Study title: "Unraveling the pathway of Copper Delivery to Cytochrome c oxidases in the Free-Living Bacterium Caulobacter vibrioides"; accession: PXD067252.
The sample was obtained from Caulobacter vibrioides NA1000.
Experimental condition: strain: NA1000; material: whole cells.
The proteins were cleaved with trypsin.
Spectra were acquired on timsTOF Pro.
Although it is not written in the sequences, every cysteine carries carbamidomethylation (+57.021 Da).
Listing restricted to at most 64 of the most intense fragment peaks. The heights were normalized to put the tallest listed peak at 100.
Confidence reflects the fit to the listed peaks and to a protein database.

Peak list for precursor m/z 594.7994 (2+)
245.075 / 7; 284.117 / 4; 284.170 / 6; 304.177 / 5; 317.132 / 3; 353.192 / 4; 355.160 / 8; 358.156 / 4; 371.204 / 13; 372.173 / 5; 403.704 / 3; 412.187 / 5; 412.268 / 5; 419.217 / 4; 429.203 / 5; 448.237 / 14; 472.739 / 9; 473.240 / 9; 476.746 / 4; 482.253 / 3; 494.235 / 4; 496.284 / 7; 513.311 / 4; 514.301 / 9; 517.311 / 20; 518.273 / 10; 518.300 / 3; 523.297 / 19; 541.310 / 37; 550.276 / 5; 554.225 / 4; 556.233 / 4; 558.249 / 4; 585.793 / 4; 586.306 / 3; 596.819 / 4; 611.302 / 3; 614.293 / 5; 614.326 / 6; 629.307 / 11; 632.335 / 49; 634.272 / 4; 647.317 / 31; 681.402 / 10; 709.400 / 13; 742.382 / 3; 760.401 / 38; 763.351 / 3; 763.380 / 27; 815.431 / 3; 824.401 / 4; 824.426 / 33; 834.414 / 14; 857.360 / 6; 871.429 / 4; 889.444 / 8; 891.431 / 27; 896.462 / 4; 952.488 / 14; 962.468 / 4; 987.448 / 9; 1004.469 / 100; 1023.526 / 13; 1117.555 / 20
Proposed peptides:
* ALN(deam)ELEFSHK, very high, 99%
Modifications: deamidation on N3 | Error: +1.7 ppm | Matched intensity: 37% | Backbone bonds with an ion: 8 of 9 | Measured neutral mass: 1187.584 Da | Order not shown by the fragments: H9-K10
Fragment ions:
m/z 284.170: y2
m/z 353.192: y3-H2O
m/z 371.204: y3
m/z 429.203: b4
m/z 518.273: y4
m/z 550.276: y9-H2O^2
m/z 585.793: precursor-H2O^2
m/z 629.307: y5-H2O
m/z 647.317: y5
m/z 760.401: y6
m/z 871.429: y7-H2O
m/z 889.444: y7
m/z 987.448: y8-NH3
m/z 1004.469: y8
m/z 1117.555: y9